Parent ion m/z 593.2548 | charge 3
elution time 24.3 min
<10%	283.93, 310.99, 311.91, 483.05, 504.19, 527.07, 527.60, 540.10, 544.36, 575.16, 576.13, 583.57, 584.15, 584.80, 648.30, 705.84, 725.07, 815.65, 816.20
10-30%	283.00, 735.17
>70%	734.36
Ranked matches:
#1 FYGDEISFSCHETSR, probability 0.90
Chemical formula: C77H108N20O27S
Calculated monoisotopic mass: 1776.7413 Da
Share of listed intensity explained: 78%
Measured neutral mass: 1776.743 Da
Assigned peaks:
527.07	y9^2
583.57	y10^2
648.30	y11^2
705.84	y12^2
734.36	y13^2
815.65	y14^2
310.99	b2
283.00	a2

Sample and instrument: The sample was taken from Homo sapiens. The protein sample was treated with trypsin for digestion. Data were collected on LTQ Orbitrap Velos. Fragment masses are of low resolution, good to about 0.5 m/z.